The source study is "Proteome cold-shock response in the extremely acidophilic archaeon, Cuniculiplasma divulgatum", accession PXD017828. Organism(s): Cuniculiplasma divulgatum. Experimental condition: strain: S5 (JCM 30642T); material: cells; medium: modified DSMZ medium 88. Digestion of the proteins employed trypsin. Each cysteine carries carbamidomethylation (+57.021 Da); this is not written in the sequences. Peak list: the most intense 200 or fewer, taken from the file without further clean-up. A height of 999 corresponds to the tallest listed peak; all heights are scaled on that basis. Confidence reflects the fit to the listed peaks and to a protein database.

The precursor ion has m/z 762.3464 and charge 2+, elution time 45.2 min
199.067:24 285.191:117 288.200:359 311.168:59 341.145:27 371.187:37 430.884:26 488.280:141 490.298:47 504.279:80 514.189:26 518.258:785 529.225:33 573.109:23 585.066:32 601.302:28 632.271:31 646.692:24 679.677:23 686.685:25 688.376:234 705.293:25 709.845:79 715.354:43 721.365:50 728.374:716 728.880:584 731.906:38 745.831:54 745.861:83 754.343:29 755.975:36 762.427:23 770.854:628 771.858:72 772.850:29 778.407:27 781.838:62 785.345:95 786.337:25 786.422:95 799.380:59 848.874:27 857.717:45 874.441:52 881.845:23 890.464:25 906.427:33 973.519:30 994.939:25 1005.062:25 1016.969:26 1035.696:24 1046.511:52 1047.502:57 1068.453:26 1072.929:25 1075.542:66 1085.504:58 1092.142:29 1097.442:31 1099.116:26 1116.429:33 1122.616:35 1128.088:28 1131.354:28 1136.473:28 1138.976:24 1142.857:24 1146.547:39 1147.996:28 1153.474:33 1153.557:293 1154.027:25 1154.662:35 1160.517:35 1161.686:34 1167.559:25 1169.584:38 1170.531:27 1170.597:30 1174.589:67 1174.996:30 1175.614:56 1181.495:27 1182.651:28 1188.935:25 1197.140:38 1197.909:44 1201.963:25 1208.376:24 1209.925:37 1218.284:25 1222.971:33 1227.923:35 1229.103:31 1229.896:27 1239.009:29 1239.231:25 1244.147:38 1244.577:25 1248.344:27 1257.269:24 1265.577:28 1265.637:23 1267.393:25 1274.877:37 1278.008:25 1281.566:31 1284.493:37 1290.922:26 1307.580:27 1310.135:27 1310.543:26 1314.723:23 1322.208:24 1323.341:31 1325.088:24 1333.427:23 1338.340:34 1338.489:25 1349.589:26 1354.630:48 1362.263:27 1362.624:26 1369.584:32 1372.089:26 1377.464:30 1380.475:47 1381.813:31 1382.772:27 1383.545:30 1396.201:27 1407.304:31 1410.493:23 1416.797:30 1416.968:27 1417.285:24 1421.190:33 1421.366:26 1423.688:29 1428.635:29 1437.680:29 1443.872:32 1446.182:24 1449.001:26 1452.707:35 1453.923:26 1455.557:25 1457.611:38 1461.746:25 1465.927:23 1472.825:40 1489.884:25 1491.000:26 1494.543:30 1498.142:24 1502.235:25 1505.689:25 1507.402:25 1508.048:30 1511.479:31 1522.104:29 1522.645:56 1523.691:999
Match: LEQSCSVGEVMER
Match probability: 90%
Modifications: only the fixed ones
Elemental formula: C60H102N18O24S2
Explained intensity: 12%
Bonds covered: 5 of 12
Residues whose order the peaks leave open: L1-E2, S4-C5, V7-E12
Identified fragments:
  906.427 y8
  1281.566 y11
  371.187 b3
  705.293 b6
  1349.589 b12
  1136.473 y10-NH3
  632.271 y11-H2O²⁺
  786.337 b7-H2O
  1523.691 prec